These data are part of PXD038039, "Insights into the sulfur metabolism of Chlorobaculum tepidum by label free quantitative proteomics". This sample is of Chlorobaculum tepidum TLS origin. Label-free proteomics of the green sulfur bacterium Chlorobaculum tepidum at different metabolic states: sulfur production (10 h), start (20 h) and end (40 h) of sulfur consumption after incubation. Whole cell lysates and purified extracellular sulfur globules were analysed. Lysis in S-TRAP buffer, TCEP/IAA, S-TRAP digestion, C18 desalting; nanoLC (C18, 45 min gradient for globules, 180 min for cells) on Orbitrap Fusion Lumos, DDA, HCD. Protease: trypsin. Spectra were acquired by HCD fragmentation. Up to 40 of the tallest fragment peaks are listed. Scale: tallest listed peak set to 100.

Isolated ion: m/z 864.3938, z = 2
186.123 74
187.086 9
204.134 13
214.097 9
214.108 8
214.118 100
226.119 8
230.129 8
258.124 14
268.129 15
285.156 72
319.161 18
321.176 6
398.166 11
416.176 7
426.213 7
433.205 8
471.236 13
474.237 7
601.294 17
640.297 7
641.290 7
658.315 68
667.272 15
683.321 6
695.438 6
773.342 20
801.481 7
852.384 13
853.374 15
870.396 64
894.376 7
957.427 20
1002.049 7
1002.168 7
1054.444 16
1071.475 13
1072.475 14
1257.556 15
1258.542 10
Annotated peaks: 204.134 is y2+ +GK | 319.161 is y3+ +D | 433.205 is y4+ +N | 601.294 is y6+ +PA | 658.315 is y7+ +G | 773.342 is y8+ +N[Deamidated] | 870.396 is y9+ +P | 957.427 is y10+ +S | 1071.475 is y11+ +N | 1257.556 is y12+ +W | 214.118 is b2+ +NV | 285.156 is b3+ +A | 471.236 is b4+ +W | 416.176 is y4-NH3+ | 641.290 is y7-NH3+ | 852.384 is y9-H2O+ | 853.374 is y9-NH3+ | 1054.444 is y11-NH3+ | 268.129 is b3-NH3+ | 186.123 is a2+ | 226.119 is int GPA | 230.129 is int AW-CO | 258.124 is int AW | 398.166 is int PAND | 1072.475 is y11+ iso1
Putative peptide: NVAWWNSPN[Deamidated]GPANDGK, probability 99%
Modifications: deamidation on N9
Molecular formula: C76H106N22O25
Calculated mass: 1726.7699 Da
Precursor mass error: +1.8 ppm
Explained intensity: 84%
Bonds covered: 12 of 15
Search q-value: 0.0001
Order not fixed by the main ion series: N1-V2, P11-A12, G15-K16